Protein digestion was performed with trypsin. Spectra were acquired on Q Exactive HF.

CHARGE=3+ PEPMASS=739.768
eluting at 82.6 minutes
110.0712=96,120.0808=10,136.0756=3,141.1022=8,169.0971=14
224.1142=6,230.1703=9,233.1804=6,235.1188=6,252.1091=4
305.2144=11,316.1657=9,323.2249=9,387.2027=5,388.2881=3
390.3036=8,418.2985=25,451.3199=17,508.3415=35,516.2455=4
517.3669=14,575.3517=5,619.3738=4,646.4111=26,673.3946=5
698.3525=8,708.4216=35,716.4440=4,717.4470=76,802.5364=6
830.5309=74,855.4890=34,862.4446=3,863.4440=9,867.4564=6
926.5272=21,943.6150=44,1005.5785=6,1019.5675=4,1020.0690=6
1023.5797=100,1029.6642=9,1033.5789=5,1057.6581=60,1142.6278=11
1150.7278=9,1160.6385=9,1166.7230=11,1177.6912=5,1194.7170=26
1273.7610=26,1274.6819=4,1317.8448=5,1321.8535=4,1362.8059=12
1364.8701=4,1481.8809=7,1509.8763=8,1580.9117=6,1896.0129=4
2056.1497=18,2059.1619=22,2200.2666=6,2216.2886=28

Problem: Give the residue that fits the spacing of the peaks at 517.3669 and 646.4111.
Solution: Gap 129.0442: glutamate (E), residue mass 129.0426.

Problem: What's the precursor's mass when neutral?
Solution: 2216.282 Da [(m/z − 1.00728) × 3].

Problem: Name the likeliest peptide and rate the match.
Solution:
#1 (tmtpro)-IVEAILNHPAFAEGK(tmtpro) (secure, 99%)

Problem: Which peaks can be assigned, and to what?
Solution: y7 (1023.5797) | imm H (110.0712) | b4 (717.4470) | b5 (830.5309) | b7 (1057.6581) | b6 (943.6150) | y2 (508.3415) | y4 (708.4216) | y5 (855.4890) | b3 (646.4111) | b9-H2O (1273.7610) | b8 (1194.7170) | b1 (418.2985) | y6 (926.5272) | y1 (451.3199) | internal PA (169.0971) | b2 (517.3669) | b10 (1362.8059) | y8-H2O (1142.6278) | a8 (1166.7230) | cleaved tag (305.2144) | imm F (120.0808) | y8 (1160.6385) | internal PAF (316.1657) | a7 (1029.6642) | a1 (390.3036) | internal PA-CO (141.1022) | b11 (1509.8763) | a11 (1481.8809) | internal NH-CO (224.1142) | a5 (802.5364) | internal HP (235.1188) | b12 (1580.9117) | y7-H2O (1005.5785) | b8-NH3 (1177.6912) | internal PAFA (387.2027) | b10-NH3(2+) (673.3946) | internal NH (252.1091) | y9 (1274.6819) | y3-H2O (619.3738) | internal PAFAE (516.2455)

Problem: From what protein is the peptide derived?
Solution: Transient receptor potential Ca2+ channel 6A (Trpc6, Q99N78), residues 175 to 189 (shared; other genes: 1).

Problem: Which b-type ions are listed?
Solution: b1, b2, b3, b4, b5, b6, b7, b8, b10, b11 and b12.

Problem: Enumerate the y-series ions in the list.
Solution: y1, y2, y4, y5, y6, y7, y8 and y9.

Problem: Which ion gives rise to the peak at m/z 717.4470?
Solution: That's b4 at m/z 717.4470, in other words the first 4 residues (IVEA), charge 1+.